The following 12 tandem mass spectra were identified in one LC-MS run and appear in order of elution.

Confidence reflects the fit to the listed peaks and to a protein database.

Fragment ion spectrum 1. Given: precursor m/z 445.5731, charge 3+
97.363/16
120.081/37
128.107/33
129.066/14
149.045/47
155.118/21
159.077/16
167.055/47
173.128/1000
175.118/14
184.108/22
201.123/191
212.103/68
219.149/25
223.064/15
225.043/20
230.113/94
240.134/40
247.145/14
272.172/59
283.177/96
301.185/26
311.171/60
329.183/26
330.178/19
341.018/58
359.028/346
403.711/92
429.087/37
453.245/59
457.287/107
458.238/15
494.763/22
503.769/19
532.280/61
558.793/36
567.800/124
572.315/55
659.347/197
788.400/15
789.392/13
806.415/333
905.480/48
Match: SIAGTVFSDGKPR
Reliability: confident, 99%
Precursor error: -1.2 ppm
Matched intensity: 80%
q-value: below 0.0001
Protein: D-3-phosphoglycerate dehydrogenase (Pden_0814, A1B082)
Organism: Paracoccus denitrificans
Stretches of unproven order: S1-I2, A3-G4, G10-K11
Peak labels: 175.12 y1 | 272.17 y2 | 457.29 y4 | 572.32 y5 | 659.35 y6 | 330.18 y6 2+ | 806.42 y7 | 403.71 y7 2+ | 905.48 y8 | 453.25 y8 2+ | 503.77 y9 2+ | 567.80 y11 2+ | 201.12 b2 | 329.18 b4 | 532.28 b11 2+ | 788.40 y7-H2O | 789.39 y7-NH3 | 494.76 y9-H2O 2+ | 558.79 y11-H2O 2+ | 311.17 b4-H2O | 173.13 a2 | 301.19 a4 | 129.07 internal-AG | 159.08 internal-GT | 212.10 internal-AGT-H2O | 219.15 internal-VF-CO | 230.11 internal-AGT | 247.15 internal-VF | 283.18 internal-GKP | 120.08 immonium F

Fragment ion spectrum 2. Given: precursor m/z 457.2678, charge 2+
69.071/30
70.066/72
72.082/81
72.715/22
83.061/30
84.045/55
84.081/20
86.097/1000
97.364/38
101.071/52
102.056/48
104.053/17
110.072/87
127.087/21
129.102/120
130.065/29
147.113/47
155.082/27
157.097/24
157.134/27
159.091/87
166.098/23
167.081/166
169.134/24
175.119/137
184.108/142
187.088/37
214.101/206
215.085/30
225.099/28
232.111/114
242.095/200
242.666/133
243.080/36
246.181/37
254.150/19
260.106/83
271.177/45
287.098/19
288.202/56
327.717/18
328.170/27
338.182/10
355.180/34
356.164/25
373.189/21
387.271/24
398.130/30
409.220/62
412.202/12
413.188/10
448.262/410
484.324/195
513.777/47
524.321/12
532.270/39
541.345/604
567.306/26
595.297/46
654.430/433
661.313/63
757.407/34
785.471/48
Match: QMIGPVLR
Reliability: confident, 99%
Precursor error: -0.5 ppm
Matched intensity: 70%
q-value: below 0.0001
Protein: DUF112 domain-containing protein (Pden_4402, A1BAC2)
Organism: Paracoccus denitrificans
Stretches of unproven order: none
Peak labels: 175.12 y1 | 288.20 y2 | 387.27 y3 | 484.32 y4 | 242.67 y4 2+ | 541.35 y5 | 271.18 y5 2+ | 654.43 y6 | 327.72 y6 2+ | 785.47 y7 | 260.11 b2 | 373.19 b3 | 524.32 y5-NH3 | 242.10 b2-H2O | 243.08 b2-NH3 | 355.18 b3-H2O | 356.16 b3-NH3 | 412.20 b4-H2O | 413.19 b4-NH3 | 101.07 a1 | 232.11 a2 | 448.26 precursor-H2O 2+ | 127.09 internal-GP-CO | 155.08 internal-GP | 254.15 internal-GPV | 70.07 immonium P | 72.08 immonium V | 84.05 immonium Q-NH3 | 86.10 immonium L/I | 104.05 immonium M
Likely also present: HSLAWIEGNDVK, charge 3, m/z 456.90; its peaks: 147.11 y1 | 225.10 b2 | 246.18 y2 | 338.18 b3 | 409.22 b4 | 532.27 y5 | 595.30 b5 | 661.31 y6

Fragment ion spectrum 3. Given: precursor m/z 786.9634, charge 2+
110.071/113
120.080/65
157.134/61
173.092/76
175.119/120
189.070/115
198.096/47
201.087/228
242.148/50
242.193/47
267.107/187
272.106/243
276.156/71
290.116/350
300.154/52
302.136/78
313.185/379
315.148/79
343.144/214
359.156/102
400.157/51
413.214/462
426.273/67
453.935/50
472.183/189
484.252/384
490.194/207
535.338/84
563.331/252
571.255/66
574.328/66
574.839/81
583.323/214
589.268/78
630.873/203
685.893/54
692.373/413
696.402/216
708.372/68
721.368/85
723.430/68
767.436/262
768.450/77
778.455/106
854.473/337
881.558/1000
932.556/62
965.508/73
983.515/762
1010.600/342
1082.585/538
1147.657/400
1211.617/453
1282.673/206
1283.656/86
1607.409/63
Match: ALQLHEPSLRPALK
Reliability: probable, 90%
Precursor error: -1.6 ppm
Matched intensity: 33%
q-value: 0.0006
Protein: Small ribosomal subunit protein uS9 (rpsI, A1B6B0)
Organism: Paracoccus denitrificans
Stretches of unproven order: A1-Q3, P7-K14
Peak labels: 881.56 y8 | 1010.60 y9 | 1147.66 y10 | 574.33 y10 2+ | 630.87 y11 2+ | 313.19 b3 | 426.27 b4 | 563.33 b5 | 692.37 b6 | 685.89 y12-H2O 2+ | 157.13 a2 | 535.34 a5 | 778.46 precursor-NH3 2+ | 110.07 immonium H

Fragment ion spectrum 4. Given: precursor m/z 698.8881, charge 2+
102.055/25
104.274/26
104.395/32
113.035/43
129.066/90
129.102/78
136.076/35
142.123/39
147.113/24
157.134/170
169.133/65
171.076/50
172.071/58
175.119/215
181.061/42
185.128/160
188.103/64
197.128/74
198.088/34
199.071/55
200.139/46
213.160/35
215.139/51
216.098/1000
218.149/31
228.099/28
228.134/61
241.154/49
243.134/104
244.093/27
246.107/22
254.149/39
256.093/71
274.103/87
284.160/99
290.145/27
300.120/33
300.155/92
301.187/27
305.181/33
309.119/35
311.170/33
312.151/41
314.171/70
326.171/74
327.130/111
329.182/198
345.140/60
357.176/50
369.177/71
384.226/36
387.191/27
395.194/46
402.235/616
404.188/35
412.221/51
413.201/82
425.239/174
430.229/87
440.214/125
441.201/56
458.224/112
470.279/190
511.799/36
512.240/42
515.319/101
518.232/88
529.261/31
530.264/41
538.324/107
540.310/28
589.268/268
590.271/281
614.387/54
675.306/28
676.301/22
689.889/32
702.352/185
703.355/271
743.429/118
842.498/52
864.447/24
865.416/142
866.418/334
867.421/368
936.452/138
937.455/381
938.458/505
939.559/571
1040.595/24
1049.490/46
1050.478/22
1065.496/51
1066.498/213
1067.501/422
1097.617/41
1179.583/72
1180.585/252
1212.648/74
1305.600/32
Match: LADGTPVEVIPSAK
Reliability: confident, 99%
Precursor error: +0.5 ppm
Matched intensity: 32%
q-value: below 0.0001
Protein: Leucine--tRNA ligase (leuS, A1B5Q5)
Organism: Paracoccus denitrificans
Stretches of unproven order: L1-A2
Peak labels: 147.11 y1 | 218.15 y2 | 305.18 y3 | 402.24 y4 | 515.32 y5 | 614.39 y6 | 743.43 y7 | 842.50 y8 | 939.56 y9 | 470.28 y9 2+ | 1040.60 y10 | 1097.62 y11 | 1212.65 y12 | 185.13 b2 | 300.16 b3 | 357.18 b4 | 458.22 b5 | 129.10 y1-H2O | 200.14 y2-H2O | 384.23 y4-H2O | 511.80 y10-H2O 2+ | 540.31 y11-H2O 2+ | 440.21 b5-H2O | 864.45 b9-H2O | 157.13 a2 | 430.23 a5 | 689.89 precursor-H2O 2+ | 244.09 internal-ADG | 256.09 internal-DGT-H2O | 274.10 internal-DGT | 326.17 internal-PVE | 345.14 internal-ADGT | 425.24 internal-PVEV | 538.32 internal-PVEVI | 102.06 immonium E
Likely also present: TNLEAYIANNDR, charge 2, m/z 697.34; its peaks: 175.12 y1 | 216.10 b2 | 290.15 y2 | 329.18 b3 | 404.19 y3 | 518.23 y4 | 529.26 b5 | 589.27 y5 | 702.35 y6 | 865.42 y7 | 936.45 y8 | 1065.50 y9

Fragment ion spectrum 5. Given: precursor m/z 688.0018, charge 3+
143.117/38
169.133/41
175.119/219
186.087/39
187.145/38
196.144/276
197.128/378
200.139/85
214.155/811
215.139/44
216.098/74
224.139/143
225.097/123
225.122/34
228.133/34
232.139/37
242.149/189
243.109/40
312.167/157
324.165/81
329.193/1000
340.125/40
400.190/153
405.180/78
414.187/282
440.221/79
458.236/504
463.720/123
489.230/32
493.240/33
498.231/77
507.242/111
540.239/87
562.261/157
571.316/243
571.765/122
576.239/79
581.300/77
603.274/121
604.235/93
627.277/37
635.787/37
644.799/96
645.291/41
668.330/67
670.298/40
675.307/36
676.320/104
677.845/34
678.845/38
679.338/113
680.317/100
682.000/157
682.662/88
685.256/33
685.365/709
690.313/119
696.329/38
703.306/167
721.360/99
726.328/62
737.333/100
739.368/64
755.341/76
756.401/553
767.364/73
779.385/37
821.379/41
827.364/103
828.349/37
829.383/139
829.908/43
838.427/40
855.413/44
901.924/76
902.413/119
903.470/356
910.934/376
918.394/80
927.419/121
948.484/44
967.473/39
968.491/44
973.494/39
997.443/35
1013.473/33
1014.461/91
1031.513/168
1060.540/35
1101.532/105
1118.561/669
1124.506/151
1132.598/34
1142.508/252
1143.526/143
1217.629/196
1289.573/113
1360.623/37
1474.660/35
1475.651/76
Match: QIYTDSHVSQFANIEPGR
Reliability: confident, 99%
Precursor error: -3.9 ppm
Matched intensity: 73%
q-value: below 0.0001
Protein: TonB-dependent siderophore receptor (Pden_4373, A1BA93)
Organism: Paracoccus denitrificans
Stretches of unproven order: Y3-D5
Peak labels: 175.12 y1 | 232.14 y2 | 329.19 y3 | 458.24 y4 | 571.32 y5 | 685.37 y6 | 756.40 y7 | 903.47 y8 | 1031.51 y9 | 1118.56 y10 | 1217.63 y11 | 677.85 y12 2+ | 721.36 y13 2+ | 910.93 y16 2+ | 967.47 y17 2+ | 242.15 b2 | 312.17 y3-NH3 | 440.22 y4-H2O | 668.33 y6-NH3 | 739.37 y7-NH3 | 1101.53 y10-NH3 | 901.92 y16-H2O 2+ | 902.41 y16-NH3 2+ | 224.14 b2-H2O | 225.12 b2-NH3 | 489.23 b4-NH3 | 603.27 b5-H2O | 690.31 b6-H2O | 827.36 b7-H2O | 828.35 b7-NH3 | 414.19 b7-H2O 2+ | 927.42 b8-NH3 | 463.72 b8-H2O 2+ | 1013.47 b9-H2O | 1014.46 b9-NH3 | 507.24 b9-H2O 2+ | 1142.51 b10-NH3 | 571.77 b10-NH3 2+ | 1289.57 b11-NH3 | 644.80 b11-H2O 2+ | 645.29 b11-NH3 2+ | 1360.62 b12-NH3 | 680.32 b12-H2O 2+ | 1474.66 b13-NH3 | 737.33 b13-H2O 2+ | 214.16 a2 | 682.00 precursor-H2O 3+ | 186.09 internal-AN | 200.14 internal-NI-CO | 216.10 internal-SQ | 225.10 internal-SH | 228.13 internal-NI | 324.17 internal-SHV | 340.13 internal-DSH

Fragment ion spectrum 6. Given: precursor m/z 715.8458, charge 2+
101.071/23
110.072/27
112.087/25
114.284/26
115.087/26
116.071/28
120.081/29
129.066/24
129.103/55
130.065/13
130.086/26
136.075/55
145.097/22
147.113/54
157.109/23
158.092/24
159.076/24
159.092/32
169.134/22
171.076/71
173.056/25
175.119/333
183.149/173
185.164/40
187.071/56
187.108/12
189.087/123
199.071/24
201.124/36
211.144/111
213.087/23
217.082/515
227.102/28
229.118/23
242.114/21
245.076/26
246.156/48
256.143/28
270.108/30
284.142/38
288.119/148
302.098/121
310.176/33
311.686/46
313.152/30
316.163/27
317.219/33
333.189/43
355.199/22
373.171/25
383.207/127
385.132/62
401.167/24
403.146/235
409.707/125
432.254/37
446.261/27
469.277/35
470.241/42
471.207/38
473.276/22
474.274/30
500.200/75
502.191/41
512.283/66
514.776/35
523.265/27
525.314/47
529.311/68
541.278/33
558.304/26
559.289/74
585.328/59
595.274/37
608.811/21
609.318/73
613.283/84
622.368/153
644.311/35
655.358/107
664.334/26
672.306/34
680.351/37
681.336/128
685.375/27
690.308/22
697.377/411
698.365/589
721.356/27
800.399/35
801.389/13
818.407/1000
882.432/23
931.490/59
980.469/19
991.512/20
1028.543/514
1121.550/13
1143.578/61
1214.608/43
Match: TDADPLPGSMEGLK
Reliability: confident, 99%
Precursor error: +0.8 ppm
Matched intensity: 52%
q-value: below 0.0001
Protein: Tryptophan--tRNA ligase (trpS, A1B925)
Organism: Paracoccus denitrificans
Stretches of unproven order: T1-D2, S9-M10, G12-L13
Peak labels: 147.11 y1 | 317.22 y3 | 446.26 y4 | 664.33 y6 | 721.36 y7 | 818.41 y8 | 409.71 y8 2+ | 931.49 y9 | 1028.54 y10 | 514.78 y10 2+ | 1143.58 y11 | 1214.61 y12 | 217.08 b2 | 288.12 b3 | 403.15 b4 | 500.20 b5 | 613.28 b6 | 129.10 y1-H2O | 130.09 y1-NH3 | 559.29 y5-H2O | 800.40 y8-H2O | 801.39 y8-NH3 | 199.07 b2-H2O | 270.11 b3-H2O | 385.13 b4-H2O | 595.27 b6-H2O | 189.09 a2 | 159.08 internal-DA-CO | 183.15 internal-PL-CO | 187.07 internal-DA | 211.14 internal-PL | 213.09 internal-DP | 242.11 internal-PGS | 302.10 internal-DAD | 355.20 internal-LPGS

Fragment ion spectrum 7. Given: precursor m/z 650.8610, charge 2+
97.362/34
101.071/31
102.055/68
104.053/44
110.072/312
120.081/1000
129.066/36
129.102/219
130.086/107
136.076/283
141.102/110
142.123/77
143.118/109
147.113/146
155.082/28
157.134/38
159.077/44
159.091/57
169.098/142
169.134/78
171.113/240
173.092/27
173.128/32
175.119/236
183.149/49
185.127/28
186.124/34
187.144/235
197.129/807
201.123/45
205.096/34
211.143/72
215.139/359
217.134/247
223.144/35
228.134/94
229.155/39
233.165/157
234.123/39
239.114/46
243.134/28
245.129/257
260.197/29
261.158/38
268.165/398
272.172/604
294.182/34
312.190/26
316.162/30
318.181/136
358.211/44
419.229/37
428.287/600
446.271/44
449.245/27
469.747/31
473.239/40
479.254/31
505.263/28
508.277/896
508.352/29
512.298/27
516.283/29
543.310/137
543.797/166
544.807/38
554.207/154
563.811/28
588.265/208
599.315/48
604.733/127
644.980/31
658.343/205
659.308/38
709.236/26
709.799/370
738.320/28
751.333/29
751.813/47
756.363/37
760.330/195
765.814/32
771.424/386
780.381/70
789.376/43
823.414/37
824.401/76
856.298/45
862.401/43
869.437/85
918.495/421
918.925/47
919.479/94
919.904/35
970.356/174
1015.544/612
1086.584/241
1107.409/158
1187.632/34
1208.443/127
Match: LTAPFLDDPALK
Reliability: confident, 99%
Precursor error: -0.0 ppm
Matched intensity: 60%
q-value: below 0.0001
Protein: Polynucleotide adenylyltransferase region (Pden_2575, A1B568)
Organism: Paracoccus denitrificans
Stretches of unproven order: P9-A10
Peak labels: 147.11 y1 | 260.20 y2 | 428.29 y4 | 543.31 y5 | 658.34 y6 | 771.42 y7 | 918.50 y8 | 1015.54 y9 | 508.28 y9 2+ | 1086.58 y10 | 543.80 y10 2+ | 1187.63 y11 | 215.14 b2 | 129.10 y1-H2O | 130.09 y1-NH3 | 197.13 b2-H2O | 268.17 b3-H2O | 187.14 a2 | 141.10 internal-AP-CO | 155.08 internal-TA-H2O | 157.13 internal-AL-CO | 169.10 internal-AP | 173.09 internal-TA | 185.13 internal-AL | 217.13 internal-PF-CO | 233.17 internal-FL-CO | 245.13 internal-PF | 261.16 internal-FL | 358.21 internal-PFL | 473.24 internal-PFLD | 588.27 internal-PFLDD | 120.08 immonium F

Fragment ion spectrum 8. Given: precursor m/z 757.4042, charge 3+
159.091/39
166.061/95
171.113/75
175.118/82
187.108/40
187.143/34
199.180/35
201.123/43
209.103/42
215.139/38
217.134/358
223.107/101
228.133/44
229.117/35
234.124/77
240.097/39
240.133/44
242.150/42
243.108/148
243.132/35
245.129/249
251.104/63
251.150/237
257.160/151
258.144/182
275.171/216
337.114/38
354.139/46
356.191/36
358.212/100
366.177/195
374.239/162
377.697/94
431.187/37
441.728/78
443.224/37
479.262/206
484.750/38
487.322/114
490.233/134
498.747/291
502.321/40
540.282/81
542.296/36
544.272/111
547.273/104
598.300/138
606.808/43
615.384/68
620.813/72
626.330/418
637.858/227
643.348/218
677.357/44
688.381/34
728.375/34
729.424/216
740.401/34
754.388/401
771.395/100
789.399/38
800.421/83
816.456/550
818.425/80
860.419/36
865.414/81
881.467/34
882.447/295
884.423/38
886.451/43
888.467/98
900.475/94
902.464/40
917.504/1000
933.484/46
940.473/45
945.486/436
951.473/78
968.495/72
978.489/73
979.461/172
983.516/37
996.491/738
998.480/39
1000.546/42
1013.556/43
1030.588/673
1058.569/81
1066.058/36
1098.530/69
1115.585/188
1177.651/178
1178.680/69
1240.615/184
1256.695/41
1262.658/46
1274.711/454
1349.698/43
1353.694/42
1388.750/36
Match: IHDLFQQNPFLTSNQLVQK
Reliability: confident, 99%
Precursor error: +2.3 ppm
Matched intensity: 74%
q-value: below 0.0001
Protein: Filamentation induced by cAMP protein Fic (Pden_3305, A1B787)
Organism: Paracoccus denitrificans
Stretches of unproven order: I1-H2, Q18-K19
Peak labels: 275.17 y2 | 374.24 y3 | 487.32 y4 | 615.38 y5 | 729.42 y6 | 816.46 y7 | 917.50 y8 | 1030.59 y9 | 1177.65 y10 | 1274.71 y11 | 637.86 y11 2+ | 1388.75 y12 | 251.15 b2 | 366.18 b3 | 479.26 b4 | 240.13 b4 2+ | 626.33 b5 | 754.39 b6 | 377.70 b6 2+ | 882.45 b7 | 441.73 b7 2+ | 996.49 b8 | 498.75 b8 2+ | 547.27 b9 2+ | 1240.62 b10 | 620.81 b10 2+ | 1353.69 b11 | 677.36 b11 2+ | 771.40 b13 2+ | 257.16 y2-H2O | 258.14 y2-NH3 | 900.48 y8-NH3 | 1013.56 y9-NH3 | 1256.70 y11-H2O | 865.41 b7-NH3 | 979.46 b8-NH3 | 490.23 b8-NH3 2+ | 940.47 b16-NH3 2+ | 968.50 a8 | 187.14 internal-LT-CO | 201.12 internal-DL-CO | 215.14 internal-LT | 217.13 internal-PF-CO | 228.13 internal-VQ | 229.12 internal-DL | 242.15 internal-QL | 243.11 internal-QN | 245.13 internal-PF | 356.19 internal-NQL | 358.21 internal-PFL | 431.19 internal-TSNQ | 443.22 internal-SNQL

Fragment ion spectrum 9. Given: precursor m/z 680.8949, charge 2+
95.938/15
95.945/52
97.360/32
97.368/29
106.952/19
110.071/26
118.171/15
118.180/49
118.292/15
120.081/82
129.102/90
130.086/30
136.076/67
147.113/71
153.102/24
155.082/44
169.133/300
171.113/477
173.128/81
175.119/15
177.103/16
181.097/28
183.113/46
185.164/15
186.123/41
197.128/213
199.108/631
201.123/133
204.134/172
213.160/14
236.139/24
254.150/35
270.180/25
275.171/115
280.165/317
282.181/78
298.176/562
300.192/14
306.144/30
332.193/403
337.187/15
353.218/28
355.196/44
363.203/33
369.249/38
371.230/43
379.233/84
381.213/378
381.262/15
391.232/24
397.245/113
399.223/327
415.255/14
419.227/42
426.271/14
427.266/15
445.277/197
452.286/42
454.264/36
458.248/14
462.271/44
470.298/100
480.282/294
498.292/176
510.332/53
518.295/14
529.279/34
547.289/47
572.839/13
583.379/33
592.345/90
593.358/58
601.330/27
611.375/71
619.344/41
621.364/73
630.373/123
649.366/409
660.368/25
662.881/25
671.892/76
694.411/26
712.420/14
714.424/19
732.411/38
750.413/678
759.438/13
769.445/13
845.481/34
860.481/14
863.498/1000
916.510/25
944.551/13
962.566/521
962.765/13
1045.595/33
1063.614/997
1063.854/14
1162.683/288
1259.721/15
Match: TPVTVITGFLGAGK
Reliability: confident, 99%
Precursor error: -0.7 ppm
Matched intensity: 89%
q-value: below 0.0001
Protein: Cobalamin biosynthesis protein CobW (Pden_2531, A1B524)
Organism: Paracoccus denitrificans
Stretches of unproven order: none
Peak labels: 147.11 y1 | 204.13 y2 | 275.17 y3 | 332.19 y4 | 445.28 y5 | 592.35 y6 | 649.37 y7 | 750.41 y8 | 863.50 y9 | 962.57 y10 | 1063.61 y11 | 1162.68 y12 | 630.37 y13 2+ | 199.11 b2 | 298.18 b3 | 399.22 b4 | 498.29 b5 | 611.38 b6 | 712.42 b7 | 769.45 b8 | 916.51 b9 | 129.10 y1-H2O | 130.09 y1-NH3 | 186.12 y2-H2O | 845.48 y9-H2O | 944.55 y10-H2O | 1045.60 y11-H2O | 572.84 y12-H2O 2+ | 621.36 y13-H2O 2+ | 181.10 b2-H2O | 280.17 b3-H2O | 381.21 b4-H2O | 480.28 b5-H2O | 694.41 b7-H2O | 171.11 a2 | 270.18 a3 | 371.23 a4 | 470.30 a5 | 583.38 a6 | 671.89 precursor-H2O 2+ | 169.13 internal-PV-CO | 173.13 internal-VT-CO | 183.11 internal-VT-H2O | 185.16 internal-VI-CO | 197.13 internal-PV | 201.12 internal-VT | 213.16 internal-VI | 282.18 internal-VTV-H2O | 300.19 internal-VTV | 306.14 internal-TGF | 397.25 internal-PVTV | 415.26 internal-TVIT | 419.23 internal-ITGF | 510.33 internal-PVTVI | 120.08 immonium F

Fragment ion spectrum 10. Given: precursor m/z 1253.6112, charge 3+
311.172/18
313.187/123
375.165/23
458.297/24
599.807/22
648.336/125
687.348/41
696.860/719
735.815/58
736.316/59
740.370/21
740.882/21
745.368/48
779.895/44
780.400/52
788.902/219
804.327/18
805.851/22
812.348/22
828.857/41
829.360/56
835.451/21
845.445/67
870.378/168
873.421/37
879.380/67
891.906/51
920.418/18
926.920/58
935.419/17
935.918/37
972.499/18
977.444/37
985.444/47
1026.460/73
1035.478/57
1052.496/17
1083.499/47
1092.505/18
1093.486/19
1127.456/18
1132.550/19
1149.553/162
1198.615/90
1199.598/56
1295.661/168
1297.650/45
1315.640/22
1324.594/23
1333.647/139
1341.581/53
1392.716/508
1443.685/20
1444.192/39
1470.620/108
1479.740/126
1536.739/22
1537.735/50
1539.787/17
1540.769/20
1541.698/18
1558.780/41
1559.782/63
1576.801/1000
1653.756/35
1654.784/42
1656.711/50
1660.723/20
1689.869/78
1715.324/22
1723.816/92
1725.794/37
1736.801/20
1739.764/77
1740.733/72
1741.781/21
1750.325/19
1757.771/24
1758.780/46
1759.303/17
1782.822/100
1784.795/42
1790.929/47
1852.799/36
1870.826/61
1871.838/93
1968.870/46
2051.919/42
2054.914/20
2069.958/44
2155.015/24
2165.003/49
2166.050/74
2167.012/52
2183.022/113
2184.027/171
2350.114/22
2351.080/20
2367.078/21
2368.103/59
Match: VNVPNYWNEHADTLEWTLPSPPPEHTFETLPK
Reliability: confident, 99%
Precursor error: +1.7 ppm
Matched intensity: 68%
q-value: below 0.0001
Stretches of unproven order: V1-V3, P4-Y6, N8-A11, D12-L14, P23-E24, T26-E28, T29-K32
Peak labels: 458.30 y4 | 835.45 y7 | 972.50 y8 | 1198.62 y10 | 599.81 y10 2+ | 1295.66 y11 | 648.34 y11 2+ | 1392.72 y12 | 696.86 y12 2+ | 1479.74 y13 | 740.37 y13 2+ | 1576.80 y14 | 788.90 y14 2+ | 1689.87 y15 | 845.45 y15 2+ | 1790.93 y16 | 1443.69 y25 2+ | 1536.74 y26 2+ | 1723.82 y29 2+ | 1149.55 y29 3+ | 313.19 b3 | 687.35 b6 | 873.42 b7 | 1324.59 b11 | 1653.76 b14 | 1782.82 b15 | 891.91 b15 2+ | 1968.87 b16 | 2069.96 b17 | 1035.48 b17 2+ | 2183.02 b18 | 2367.08 b20 | 1558.78 y14-H2O | 1559.78 y14-NH3 | 779.90 y14-H2O 2+ | 780.40 y14-NH3 2+ | 1715.32 y29-NH3 2+ | 2051.92 b17-H2O | 1026.46 b17-H2O 2+ | 2165.00 b18-H2O | 1083.50 b18-NH3 2+ | 2350.11 b20-NH3 | 2155.02 a18 | 311.17 internal-NVP | 375.17 internal-PNY | 804.33 internal-PNYWNE | 1444.19 y25 2+ isotope | 2184.03 b18 isotope

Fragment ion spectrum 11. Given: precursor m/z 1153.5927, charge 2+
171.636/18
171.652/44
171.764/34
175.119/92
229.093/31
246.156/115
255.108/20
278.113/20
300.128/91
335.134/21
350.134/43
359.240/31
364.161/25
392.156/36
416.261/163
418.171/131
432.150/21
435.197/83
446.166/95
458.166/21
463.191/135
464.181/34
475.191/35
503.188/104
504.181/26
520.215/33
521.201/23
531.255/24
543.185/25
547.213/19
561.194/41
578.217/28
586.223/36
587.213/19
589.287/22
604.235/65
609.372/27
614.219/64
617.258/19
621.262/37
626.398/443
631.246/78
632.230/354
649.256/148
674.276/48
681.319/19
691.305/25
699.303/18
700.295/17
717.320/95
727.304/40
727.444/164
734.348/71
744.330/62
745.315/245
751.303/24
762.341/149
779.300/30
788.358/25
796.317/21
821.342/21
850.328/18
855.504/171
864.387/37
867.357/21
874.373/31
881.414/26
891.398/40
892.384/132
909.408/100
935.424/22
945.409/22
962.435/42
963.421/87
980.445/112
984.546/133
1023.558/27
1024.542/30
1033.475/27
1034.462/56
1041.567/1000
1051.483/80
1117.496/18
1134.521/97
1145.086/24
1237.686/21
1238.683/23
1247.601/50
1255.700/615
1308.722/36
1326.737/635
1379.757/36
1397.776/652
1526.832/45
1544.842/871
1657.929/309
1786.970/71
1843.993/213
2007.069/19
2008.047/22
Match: AGGNYGEIFAATIGEQTPIGLAR
Reliability: confident, 99%
Precursor error: +0.3 ppm
Matched intensity: 86%
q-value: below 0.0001
Protein: L-aspartate-binding protein / L-glutamate-binding protein / L-glutamine-binding protein / L-asparagine-binding protein (Pden_0793, A1B061)
Organism: Paracoccus denitrificans
Stretches of unproven order: A1-N4, T12-I13, P18-I19
Peak labels: 175.12 y1 | 246.16 y2 | 359.24 y3 | 416.26 y4 | 626.40 y6 | 727.44 y7 | 855.50 y8 | 984.55 y9 | 1041.57 y10 | 1255.70 y12 | 1326.74 y13 | 1397.78 y14 | 1544.84 y15 | 1657.93 y16 | 1786.97 y17 | 1843.99 y18 | 2007.07 y19 | 300.13 b4 | 463.19 b5 | 520.22 b6 | 649.26 b7 | 762.34 b8 | 909.41 b9 | 980.45 b10 | 1051.48 b11 | 609.37 y6-NH3 | 1023.56 y10-H2O | 1024.54 y10-NH3 | 1237.69 y12-H2O | 1238.68 y12-NH3 | 1308.72 y13-H2O | 1379.76 y14-H2O | 1526.83 y15-H2O | 446.17 b5-NH3 | 503.19 b6-NH3 | 631.25 b7-H2O | 632.23 b7-NH3 | 744.33 b8-H2O | 745.32 b8-NH3 | 891.40 b9-H2O | 892.38 b9-NH3 | 962.44 b10-H2O | 963.42 b10-NH3 | 1033.48 b11-H2O | 1034.46 b11-NH3 | 1134.52 b12-H2O | 1247.60 b13-H2O | 435.20 a5 | 621.26 a7 | 734.35 a8 | 881.41 a9 | 1145.09 precursor-NH3 2+ | 229.09 internal-GGN | 278.11 internal-NY | 335.13 internal-GNY | 350.13 internal-YGE | 392.16 internal-GGNY

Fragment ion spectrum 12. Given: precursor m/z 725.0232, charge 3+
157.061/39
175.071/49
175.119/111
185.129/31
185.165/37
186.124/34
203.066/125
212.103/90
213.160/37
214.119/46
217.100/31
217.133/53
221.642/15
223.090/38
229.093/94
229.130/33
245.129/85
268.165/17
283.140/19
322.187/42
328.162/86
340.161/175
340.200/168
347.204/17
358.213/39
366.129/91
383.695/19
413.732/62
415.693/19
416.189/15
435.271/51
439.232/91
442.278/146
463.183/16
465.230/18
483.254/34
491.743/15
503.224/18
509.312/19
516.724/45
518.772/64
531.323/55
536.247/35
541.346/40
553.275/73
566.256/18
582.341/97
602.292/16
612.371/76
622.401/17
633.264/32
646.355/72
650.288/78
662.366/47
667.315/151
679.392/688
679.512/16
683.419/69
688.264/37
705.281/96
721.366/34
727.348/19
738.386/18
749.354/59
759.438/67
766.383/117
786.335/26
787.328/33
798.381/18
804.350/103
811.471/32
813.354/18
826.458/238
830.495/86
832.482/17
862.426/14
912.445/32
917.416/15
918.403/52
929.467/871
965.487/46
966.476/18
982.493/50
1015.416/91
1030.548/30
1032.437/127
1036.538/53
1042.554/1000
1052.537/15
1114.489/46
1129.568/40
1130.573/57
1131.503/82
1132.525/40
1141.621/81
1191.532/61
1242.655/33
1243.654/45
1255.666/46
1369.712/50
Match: SDYPNQVNNVLCFPFIFR
Reliability: probable, 90%
Protein: Malate dehydrogenase (Oxaloacetate-decarboxylating) (NADP(+))., Phosphate acetyltransferase (Pden_2224, A1B472)
Organism: Paracoccus denitrificans
Peak labels: 175.12 y1 | 322.19 y2 | 435.27 y3 | 582.34 y4 | 679.39 y5 | 340.20 y5 2+ | 826.46 y6 | 413.73 y6 2+ | 929.47 y7 | 1042.55 y8 | 1141.62 y9 | 1255.67 y10 | 1369.71 y11 | 203.07 b2 | 366.13 b3 | 463.18 b4 | 705.28 b6 | 804.35 b7 | 918.40 b8 | 1032.44 b9 | 1131.50 b10 | 662.37 y5-NH3 | 912.45 y7-NH3 | 688.26 b6-NH3 | 786.34 b7-H2O | 787.33 b7-NH3 | 1015.42 b9-NH3 | 1114.49 b10-NH3 | 175.07 a2 | 185.17 internal-VL-CO | 186.12 internal-VN-CO | 212.10 internal-PN | 213.16 internal-VL | 214.12 internal-VN | 217.10 internal-LC | 217.13 internal-FP-CO | 229.09 internal-NN | 245.13 internal-FP | 328.16 internal-VNN | 340.16 internal-PNQ | 358.21 internal-PFI | 439.23 internal-PNQV | 503.22 internal-YPNQ | 553.28 internal-PNQVN | 667.32 internal-PNQVNN

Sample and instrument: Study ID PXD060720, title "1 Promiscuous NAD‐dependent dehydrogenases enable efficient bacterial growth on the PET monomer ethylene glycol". The analysed material came from Paracoccus denitrificans SD1. The sample: material: cells. The digestion used trypsin. How were the spectra acquired? On Orbitrap Exploris 480, using HCD.